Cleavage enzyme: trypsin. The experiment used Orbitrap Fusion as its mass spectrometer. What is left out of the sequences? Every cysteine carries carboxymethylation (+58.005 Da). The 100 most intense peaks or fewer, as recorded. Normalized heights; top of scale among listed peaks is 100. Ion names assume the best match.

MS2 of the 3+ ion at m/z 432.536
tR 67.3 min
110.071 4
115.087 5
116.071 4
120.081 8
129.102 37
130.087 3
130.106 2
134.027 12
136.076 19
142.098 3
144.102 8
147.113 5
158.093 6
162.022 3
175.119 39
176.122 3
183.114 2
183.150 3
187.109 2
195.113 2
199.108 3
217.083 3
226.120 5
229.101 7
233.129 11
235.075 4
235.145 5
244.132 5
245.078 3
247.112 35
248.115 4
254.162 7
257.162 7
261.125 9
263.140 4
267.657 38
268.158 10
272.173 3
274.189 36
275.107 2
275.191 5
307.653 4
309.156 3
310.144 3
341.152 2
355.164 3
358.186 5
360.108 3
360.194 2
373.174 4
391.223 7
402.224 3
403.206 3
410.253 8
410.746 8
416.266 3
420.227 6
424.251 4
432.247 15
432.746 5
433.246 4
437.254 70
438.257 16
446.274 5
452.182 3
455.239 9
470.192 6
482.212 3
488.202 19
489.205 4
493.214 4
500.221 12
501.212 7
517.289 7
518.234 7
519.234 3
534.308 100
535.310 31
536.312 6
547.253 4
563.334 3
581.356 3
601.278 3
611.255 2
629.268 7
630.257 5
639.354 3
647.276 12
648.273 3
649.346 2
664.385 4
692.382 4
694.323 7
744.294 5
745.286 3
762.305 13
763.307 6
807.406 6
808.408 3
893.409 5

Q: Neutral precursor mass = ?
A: Multiplying (m/z − 1.00728) by 3 gives a neutral mass of 1294.586 Da.

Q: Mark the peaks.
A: y1 +R at 175.12, y2 +V at 274.19, y3 +Y at 437.25, y4 +P at 534.31, y4++ at 267.66, y5 +D at 649.35, y7 +DE at 893.41, b2 +CL at 275.11, b3 +K at 403.21, b4 +D at 518.23, b5 +E at 647.28, b6 +D at 762.31, y1-NH3 at 158.09, y2-NH3 at 257.16, y3-NH3 at 420.23, y4-NH3 at 517.29, b4-H2O at 500.22, b4-NH3 at 501.21, b5-H2O at 629.27, b5-NH3 at 630.26, b6-H2O at 744.29, b6-NH3 at 745.29, a1 at 134.03, a2 at 247.11, internal DE-CO at 217.08, internal PY-CO at 233.13, internal YV-CO at 235.15, internal KD at 244.13, internal DE at 245.08, internal PY at 261.13, internal YV at 263.14, internal KDE-H2O at 355.16, internal DED at 360.11, internal PYV at 360.19, internal KDE at 373.17, internal KDED at 488.20, imm. Y at 136.08, y1 isotope at 176.12, a2 isotope at 248.12, y4++ isotope at 268.16, y2 isotope at 275.19, y3 isotope at 438.26, internal KDED isotope at 489.21, b4 isotope at 519.23, y4 isotope at 535.31, y4 2nd isotope at 536.31, b6 isotope at 763.31

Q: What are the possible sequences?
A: CLKDEDPYVR
Reliability: 99%
Next best: nothing close

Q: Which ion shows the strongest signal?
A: The peak at m/z 534.308 belongs to y4, i.e. the last 4 residues (PYVR), charge 1+.

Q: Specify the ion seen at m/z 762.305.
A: m/z 762.305 corresponds to b6, i.e. the first 6 residues (CLKDED), charge 1+.

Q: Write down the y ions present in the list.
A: y1, y2, y3, y4, y5 and y7.

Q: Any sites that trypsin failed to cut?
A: 1, located after K3.